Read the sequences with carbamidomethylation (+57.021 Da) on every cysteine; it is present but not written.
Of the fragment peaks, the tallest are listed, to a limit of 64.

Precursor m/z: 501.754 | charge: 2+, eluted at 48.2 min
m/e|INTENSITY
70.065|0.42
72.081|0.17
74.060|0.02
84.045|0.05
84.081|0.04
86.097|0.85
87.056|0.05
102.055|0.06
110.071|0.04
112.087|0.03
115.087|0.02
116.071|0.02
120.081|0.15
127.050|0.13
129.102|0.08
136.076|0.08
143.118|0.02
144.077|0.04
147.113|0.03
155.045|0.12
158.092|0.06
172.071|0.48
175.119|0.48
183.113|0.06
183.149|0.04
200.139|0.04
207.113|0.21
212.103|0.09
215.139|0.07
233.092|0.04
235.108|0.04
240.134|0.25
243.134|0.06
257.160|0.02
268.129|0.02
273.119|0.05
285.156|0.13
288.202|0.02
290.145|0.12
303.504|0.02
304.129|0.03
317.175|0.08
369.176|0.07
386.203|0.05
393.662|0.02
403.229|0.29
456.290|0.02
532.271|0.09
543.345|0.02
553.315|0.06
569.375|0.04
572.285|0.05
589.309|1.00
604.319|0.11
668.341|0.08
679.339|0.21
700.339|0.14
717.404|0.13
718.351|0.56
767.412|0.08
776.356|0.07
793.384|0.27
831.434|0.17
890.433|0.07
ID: GNLEWLDR (near certain)
PTMs: none
Molecular formula: C44H67N13O14
Share of listed intensity explained: 58%
Cleavages seen: 6 of 7
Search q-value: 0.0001
Taxon: Schistosoma mansoni
Observed mass: 1001.493 Da
Residues whose order the peaks leave open: G1-N2
Annotated peaks: y4 (589.309), immonium L/I (86.097), y5 (718.351), b2 (172.071), y1 (175.119), y3 (403.229), y6 (831.434), y5-H2O (700.339), b3 (285.156), b2-NH3 (155.045), y2 (290.145), internal LE-CO (215.139), internal LE (243.134), immonium E (102.055), y1-NH3 (158.092), y3-NH3 (386.203), immonium N (87.056), y4-NH3 (572.285), immonium E-H2O (84.045), y2-NH3 (273.119), a2 (144.077), immonium R-NH3 (112.087), a3 (257.160), b3-NH3 (268.129)

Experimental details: Species of origin: Schistosoma mansoni. Proteolysis: trypsin.